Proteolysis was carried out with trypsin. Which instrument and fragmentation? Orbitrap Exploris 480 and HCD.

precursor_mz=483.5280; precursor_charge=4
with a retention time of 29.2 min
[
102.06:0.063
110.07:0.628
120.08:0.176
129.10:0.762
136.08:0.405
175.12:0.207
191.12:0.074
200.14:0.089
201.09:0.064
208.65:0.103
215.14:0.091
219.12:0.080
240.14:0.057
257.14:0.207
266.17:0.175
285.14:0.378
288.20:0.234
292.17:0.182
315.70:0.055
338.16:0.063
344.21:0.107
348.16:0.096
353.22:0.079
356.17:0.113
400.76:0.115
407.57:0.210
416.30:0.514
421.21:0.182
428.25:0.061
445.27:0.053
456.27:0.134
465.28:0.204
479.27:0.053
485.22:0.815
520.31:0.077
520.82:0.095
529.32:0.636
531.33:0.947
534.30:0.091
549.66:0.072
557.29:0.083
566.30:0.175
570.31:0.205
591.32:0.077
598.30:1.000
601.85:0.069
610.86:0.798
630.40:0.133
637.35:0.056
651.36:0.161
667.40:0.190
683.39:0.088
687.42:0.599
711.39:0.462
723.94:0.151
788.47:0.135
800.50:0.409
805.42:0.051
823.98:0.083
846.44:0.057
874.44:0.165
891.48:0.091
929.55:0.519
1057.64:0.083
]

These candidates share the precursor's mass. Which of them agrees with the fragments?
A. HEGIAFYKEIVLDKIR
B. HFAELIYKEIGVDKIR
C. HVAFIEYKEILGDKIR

B, peptide HFAELIYKEIGVDKIR.

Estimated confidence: 0.99
Ion assignments:
mz,ion
102.06,immonium E
110.07,immonium H
120.08,immonium F
136.08,immonium Y
175.12,y1
191.12,internal FA-CO
200.14,y3-NH3++
201.09,internal AE
208.65,y3++
219.12,internal FA
257.14,a2
266.17,y4++
285.14,b2
288.20,y2
292.17,internal YK
315.70,y5++
338.16,b3-H2O
344.21,y6++
348.16,internal FAE
353.22,y9+++
356.17,b3
400.76,y7++
407.57,y10+++
416.30,y3
421.21,internal YKE
428.25,internal KEIG
445.27,y11+++
456.27,y8-H2O++
465.28,y8++
479.27,precursor-NH3++++
485.22,b4
520.31,y9-H2O++
520.82,y9-NH3++
529.32,y9++
531.33,y4
534.30,internal IYKE
549.66,y14+++
557.29,b9-H2O++
566.30,b9++
570.31,a5
598.30,b5
601.85,y10-H2O++
610.86,y10++
630.40,y5
651.36,b11++
667.40,y11++
683.39,a6
687.42,y6
711.39,b6
723.94,y12++
788.47,y13++
800.50,y7
823.98,y14++
874.44,b7
929.55,y8
1057.64,y9